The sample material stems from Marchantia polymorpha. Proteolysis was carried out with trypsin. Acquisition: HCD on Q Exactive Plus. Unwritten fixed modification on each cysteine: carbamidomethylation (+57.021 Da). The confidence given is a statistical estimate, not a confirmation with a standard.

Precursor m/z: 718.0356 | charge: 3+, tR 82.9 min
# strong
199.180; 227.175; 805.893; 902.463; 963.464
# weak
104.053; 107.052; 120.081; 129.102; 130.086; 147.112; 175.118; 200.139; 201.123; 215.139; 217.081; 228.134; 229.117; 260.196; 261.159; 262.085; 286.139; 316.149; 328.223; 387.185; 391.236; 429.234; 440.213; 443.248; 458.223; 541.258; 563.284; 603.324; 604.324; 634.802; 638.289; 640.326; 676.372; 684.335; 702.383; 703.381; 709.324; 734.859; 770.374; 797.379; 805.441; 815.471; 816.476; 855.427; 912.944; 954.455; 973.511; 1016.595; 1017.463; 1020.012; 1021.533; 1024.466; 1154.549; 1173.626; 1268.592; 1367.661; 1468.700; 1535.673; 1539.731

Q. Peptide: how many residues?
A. 20 amino acid residues.

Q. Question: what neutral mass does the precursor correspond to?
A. Result 2151.085 Da; calc: (m/z − 1.00728) × 3.

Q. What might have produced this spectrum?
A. LITDVAATVNHDPEIGDMLK [very strong]

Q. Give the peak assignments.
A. 104.053 immonium M, 129.102 y1-H2O, 130.086 y1-NH3, 147.112 y1, 199.180 a2, 201.123 TV internal, 215.139 IT internal, 217.081 TD internal, 227.175 b2, 260.196 y2, 286.139 DVA internal, 316.149 TDV internal, 328.223 b3, 387.185 TDVA internal, 391.236 y3, 429.234 ITDV internal, 443.248 b4, 563.284 y5, 634.802 y11 2+, 676.372 y6, 684.335 y12 2+, 734.859 y13 2+, 770.374 y14 2+, 797.379 y15-NH3 2+, 805.893 y15 2+, 855.427 y16 2+, 902.463 y8, 912.944 y17 2+, 954.455 y18-H2O 2+, 963.464 y18 2+, 1020.012 y19 2+, 1154.549 y10, 1268.592 y11, 1367.661 y12, 1468.700 y13, 1539.731 y14

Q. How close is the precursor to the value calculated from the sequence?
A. Computed m/z 718.0367, giving -1.5 ppm error.